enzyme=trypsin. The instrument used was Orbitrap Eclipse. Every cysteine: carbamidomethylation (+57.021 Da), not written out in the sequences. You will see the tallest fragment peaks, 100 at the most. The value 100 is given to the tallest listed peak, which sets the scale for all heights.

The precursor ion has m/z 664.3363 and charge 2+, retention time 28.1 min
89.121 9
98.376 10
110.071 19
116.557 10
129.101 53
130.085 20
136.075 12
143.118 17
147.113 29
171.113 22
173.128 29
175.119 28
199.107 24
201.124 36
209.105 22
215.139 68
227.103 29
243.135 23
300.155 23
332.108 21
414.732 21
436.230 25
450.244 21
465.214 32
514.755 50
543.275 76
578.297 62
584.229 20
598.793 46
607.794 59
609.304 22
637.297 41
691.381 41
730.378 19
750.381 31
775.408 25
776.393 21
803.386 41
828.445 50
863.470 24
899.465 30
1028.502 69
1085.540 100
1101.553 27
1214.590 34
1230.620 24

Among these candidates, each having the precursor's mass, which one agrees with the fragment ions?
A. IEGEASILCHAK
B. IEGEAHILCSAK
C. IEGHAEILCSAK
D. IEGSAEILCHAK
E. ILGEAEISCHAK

B

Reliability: 99%
Fragment annotation: 110.071 [imm(H)], 129.101 [y1-H2O], 130.085 [y1-NH3], 147.113 [y1], 201.124 [y2-NH3], 209.105 [internal AH], 215.139 [a2], 243.135 [b2], 300.155 [b3], 450.244 [y8²⁺], 465.214 [y4], 514.755 [y9²⁺], 543.275 [y10²⁺], 578.297 [y5], 598.793 [y11-H2O²⁺], 607.794 [y11²⁺], 609.304 [a6], 637.297 [b6], 691.381 [y6], 750.381 [b7], 828.445 [y7], 863.470 [b8], 899.465 [y8], 1028.502 [y9], 1085.540 [y10], 1214.590 [y11]